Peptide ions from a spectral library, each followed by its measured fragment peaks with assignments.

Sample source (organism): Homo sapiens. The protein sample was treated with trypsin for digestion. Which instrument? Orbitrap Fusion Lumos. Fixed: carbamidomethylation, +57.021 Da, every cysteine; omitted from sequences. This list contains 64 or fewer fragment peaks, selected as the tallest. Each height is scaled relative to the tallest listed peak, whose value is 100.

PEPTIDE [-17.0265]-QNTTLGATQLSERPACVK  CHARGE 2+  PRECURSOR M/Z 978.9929
    173.127  9
    178.218  20
    203.101  9 TT internal
    214.333  8
    215.138  9 TL internal
    243.132  21
    244.130  8
    246.180  10 y2
    249.160  8
    312.154  15
    327.130  16 b3
    330.166  20
    366.139  14
    384.148  13
    388.557  9
    390.195  21
    392.156  45
    400.182  10 a4
    410.166  86 b4-H2O
    428.177  46 b4
    497.241  11
    523.251  27 b5-H2O
    541.260  18 b5
    574.302  30 y5
    598.281  41 b6
    647.339  10
    669.317  13 b7
    708.869  20 y13++
    730.404  13 y6
    765.408  10 y14++
    816.425  13
    946.479  41 y8
    948.465  13
    956.537  10
    970.490  17 precursor-NH3++
    1059.556  35 y9
    1060.545  13
    1160.554  12
    1187.622  29 y10
    1241.595  14
    1271.634  13 y11-NH3
    1288.663  69 y11
    1290.649  12
    1351.553  26
    1352.530  11
    1359.700  22 y12
    1383.667  15 b13
    1384.694  12
    1399.691  12 y13-NH3
    1416.723  100 y13
    1514.605  11
    1529.802  14 y14
P(correct): 99%

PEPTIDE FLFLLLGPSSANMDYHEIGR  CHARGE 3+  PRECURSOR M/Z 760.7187
    159.091  11
    175.119  22 y1
    178.218  64
    183.149  18
    199.108  14
    212.102  10
    233.164  32 a2
    235.144  100
    242.149  11
    249.160  11
    260.106  16
    261.159  59 b2
    263.139  95
    283.143  10
    298.175  25
    334.729  11
    357.248  13
    363.209  11
    373.208  16
    374.241  20 LFL internal
    375.201  20
    389.182  13
    403.201  13
    408.229  21 b3
    464.250  31
    474.266  16 y4
    498.275  16
    521.311  18 b4
    561.275  12
    576.361  23
    584.651  13
    595.341  13
    611.324  25 y5
    664.317  13
    679.371  14
    738.830  28 y13++
    767.345  31 y14++
    767.836  22
    774.396  25 y6
    823.879  16 y15++
    838.448  19
    959.999  18
    1014.551  13
    1020.453  20 y8
    1025.079  14
    1032.462  15
    1134.510  25 y9
    1193.609  15
    1210.639  63
    1515.784  15
P(correct): 99%

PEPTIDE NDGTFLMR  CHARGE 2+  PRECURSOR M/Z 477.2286
    110.071  19
    120.080  36 F immonium
    129.102  18
    130.086  8
    136.075  38
    141.066  6
    143.117  19
    147.112  11
    158.092  7 y1-NH3
    173.128  25
    175.118  48 y1
    178.193  18
    180.105  10
    184.071  20
    185.055  10
    185.164  7
    199.180  30
    201.123  19
    202.082  24 a2
    213.050  6 b2-NH3
    217.080  7
    230.077  38 b2
    234.145  6
    239.114  9
    246.126  9
    256.092  6
    258.143  7
    277.154  8
    287.096  8 b3
    289.132  9 y2-NH3
    306.158  30 y2
    310.178  6
    320.123  6
    325.114  9
    352.196  6
    357.201  6
    359.203  57
    360.200  13
    403.158  6
    409.221  11
    419.243  45 y3
    421.246  22
    423.232  8
    425.198  10
    472.287  17
    522.302  6
    566.311  73 y4
    587.313  18
    611.294  9
    655.293  9
    667.358  24 y5
    706.370  7 y6-H2O
    713.389  10
    724.379  100 y6
    726.331  21
    742.384  7
    744.432  8
    754.347  32
    821.399  7 y7-H2O
    831.387  10
    839.411  39 y7
    841.368  25
    849.391  39
    958.457  8
P(correct): 99%

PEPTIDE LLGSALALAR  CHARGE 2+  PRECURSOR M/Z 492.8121
    102.055  2
    110.071  4
    120.080  5
    129.102  5
    130.086  2
    136.076  4
    147.113  3
    158.092  1 y1-NH3
    173.092  4
    173.128  5
    175.119  8 y1
    177.102  2
    183.112  2
    185.129  2 AL internal
    185.165  1
    199.180  44 a2
    201.087  3
    201.123  10
    211.107  2
    215.139  6
    226.155  2
    227.175  13 b2
    228.134  5
    240.131  2
    243.134  3
    244.165  14
    246.156  2 y2
    258.145  3 LGS internal
    266.093  2
    272.168  2
    275.172  2
    284.196  2 b3
    299.171  4
    329.181  3 LGSA internal
    359.240  2 y3
    367.234  2
    371.228  2 b4
    373.209  2
    416.259  2
    427.265  2 y9-H2O++
    430.276  8 y4
    474.267  5
    479.261  2
    543.361  9 y5
    573.334  4
    574.345  2
    576.283  1
    614.397  7 y6
    616.330  2
    619.356  3
    686.419  3
    701.428  8 y7
    706.382  2
    740.435  4 y8-H2O
    755.381  4
    757.457  3
    758.451  100 y8
    759.600  2
    789.461  4
    835.433  3
    862.465  4
    871.531  14 y9
    961.533  2
    991.518  3
P(correct): 99%

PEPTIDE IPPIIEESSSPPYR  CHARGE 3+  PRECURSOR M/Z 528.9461
    136.075  19 Y immonium
    157.133  19
    175.118  16 y1
    183.149  21 a2
    185.128  18
    185.164  23
    187.143  12
    197.129  17
    199.180  45
    200.103  14
    211.144  28 b2
    213.159  16
    215.138  22
    217.081  17
    227.175  20
    242.150  18
    244.092  25
    266.647  36 y4++
    286.177  13
    296.106  11
    298.102  18
    313.187  18
    315.130  31
    327.130  13
    330.165  29
    343.124  13
    344.198  11
    345.139  50
    379.199  12
    383.197  11
    397.209  13
    398.165  13
    416.177  87
    421.279  18 b4
    423.248  56
    429.235  19
    435.235  40 y3
    458.226  19
    484.239  16
    494.227  18
    498.266  30
    501.260  31
    511.251  52
    512.245  17
    532.287  100 y4
    534.361  10 b5
    538.299  14
    550.326  14 PPIIE internal
    619.320  32 y5
    625.336  13
    659.370  12
    663.409  22 b6
    694.384  41
    701.327  18
    706.355  18 y6
    712.360  11
    733.389  16
    792.453  20 b7
    830.369  56
    843.429  12
    845.484  18
    871.526  11
    943.450  15
    1051.447  12
P(correct): 99%